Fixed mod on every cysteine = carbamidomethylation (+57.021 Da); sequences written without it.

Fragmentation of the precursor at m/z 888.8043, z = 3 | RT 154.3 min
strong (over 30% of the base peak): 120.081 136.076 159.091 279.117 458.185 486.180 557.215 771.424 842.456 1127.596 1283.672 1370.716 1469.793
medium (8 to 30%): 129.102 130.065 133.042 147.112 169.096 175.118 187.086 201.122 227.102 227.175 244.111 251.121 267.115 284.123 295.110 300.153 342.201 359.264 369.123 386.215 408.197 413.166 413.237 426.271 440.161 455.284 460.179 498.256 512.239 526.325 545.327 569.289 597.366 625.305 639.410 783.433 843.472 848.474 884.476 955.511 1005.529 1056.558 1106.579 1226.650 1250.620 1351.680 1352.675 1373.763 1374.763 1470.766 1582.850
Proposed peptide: [Gln->pyro-Glu]-QMGWALADLLLVSGVATATTLAWHR (secure)
Modified residues: cyclisation to pyroglutamate on the N-terminus
Formula: C122H190N32O33S
Theoretical neutral mass: 2663.3894 Da
Error: +0.6 ppm
Matched intensity: 48%
Cleavages seen: 16 of 24
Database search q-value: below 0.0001
Taxon: Mus musculus
Precursor neutral mass: 2663.391 Da
Peak assignments: 486.180 b4+; 458.185 a4+; 1370.716 y13+; 557.215 b5+; 159.091 Imm-W; 1127.596 y10+; 1283.672 y12+; 1469.793 y14+; 413.237 LADL internal; 1056.558 y9+; 884.476 y7+; 955.511 y8+; 300.153 LAD internal; 342.201 DLL internal; 1226.650 y11+; 1582.850 y15+; 455.284 DLLL internal; 569.289 y4+; 498.256 y3+; 848.474 y16++; 175.118 y1+; 783.433 y6+

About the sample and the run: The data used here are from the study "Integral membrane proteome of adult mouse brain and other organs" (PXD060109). Sample organism: Mus musculus. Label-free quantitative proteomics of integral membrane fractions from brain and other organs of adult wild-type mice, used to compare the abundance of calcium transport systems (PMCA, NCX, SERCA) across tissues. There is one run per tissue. Conditions of this sample: genotype: wild type; material: skeletal muscle; extract: integral membrane fraction (carbonate-extracted); time: adult. The protease used was trypsin.